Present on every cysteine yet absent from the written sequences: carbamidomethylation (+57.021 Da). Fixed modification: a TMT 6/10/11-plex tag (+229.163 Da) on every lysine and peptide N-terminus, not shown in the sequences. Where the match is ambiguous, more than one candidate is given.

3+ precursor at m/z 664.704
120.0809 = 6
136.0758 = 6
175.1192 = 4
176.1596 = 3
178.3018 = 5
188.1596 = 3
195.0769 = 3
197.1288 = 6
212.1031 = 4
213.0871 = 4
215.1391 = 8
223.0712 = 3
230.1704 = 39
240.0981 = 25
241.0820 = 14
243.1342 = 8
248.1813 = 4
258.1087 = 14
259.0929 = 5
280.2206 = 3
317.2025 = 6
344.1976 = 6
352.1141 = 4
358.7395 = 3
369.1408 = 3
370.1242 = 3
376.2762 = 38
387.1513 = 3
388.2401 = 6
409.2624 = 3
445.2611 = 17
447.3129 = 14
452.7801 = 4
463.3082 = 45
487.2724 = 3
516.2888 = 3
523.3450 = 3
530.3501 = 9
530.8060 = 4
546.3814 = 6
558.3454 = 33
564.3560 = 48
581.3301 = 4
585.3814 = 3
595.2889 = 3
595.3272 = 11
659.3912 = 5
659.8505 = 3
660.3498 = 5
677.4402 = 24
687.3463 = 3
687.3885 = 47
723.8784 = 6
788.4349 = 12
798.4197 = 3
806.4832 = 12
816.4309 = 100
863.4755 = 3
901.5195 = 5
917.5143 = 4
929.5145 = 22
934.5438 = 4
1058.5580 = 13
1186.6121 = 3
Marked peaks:
mz,ion
376.2762,y1 +K
463.3082,y2 +S
564.3560,y3 +T
677.4402,y4 +L
806.4832,y5 +E
934.5438,y6 +Q
317.2025,b1 +S
388.2401,b2 +A
445.2611,b3 +G
558.3454,b4 +L
687.3885,b5 +E
816.4309,b6 +E
929.5145,b7 +I
1058.5580,b8 +E
1186.6121,b9 +Q
917.5143,y6-NH3
798.4197,b6-H2O
530.3501,a4
659.3912,a5
788.4349,a6
901.5195,a7
197.1288,LT-H2O internal
215.1391,LT internal
240.0981,EQ-H2O internal
241.0820,EE-H2O internal
243.1342,LE internal
258.1087,EQ internal
259.0929,EE internal
369.1408,EQE-H2O internal
387.1513,EQE internal
230.1704,tag ion
Peptide call: SAGLEEIEQELTSK - high
Modifications: only the fixed ones | Elemental formula: C80[13C]8H148N18[15N]2O31 | Theoretical neutral mass: 1991.0828 Da | Backbone bonds with an ion: 13 of 13 | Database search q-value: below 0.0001 | Protein: BCAS3 microtubule associated cell migration factor (Bcas3, Q8CCN5) | Protein positions: 461-474 | Species: Mus musculus | Order not fixed by the main ion series: none

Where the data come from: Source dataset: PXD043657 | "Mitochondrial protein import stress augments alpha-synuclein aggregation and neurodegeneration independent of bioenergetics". The biological material was derived from Mus musculus. Sample details: material: spinal cord, Triton X-100 insoluble fraction; extract: 0.5% Triton X-100 insoluble fraction. The protein sample was treated with trypsin for digestion. Spectra were acquired on Orbitrap Fusion Lumos.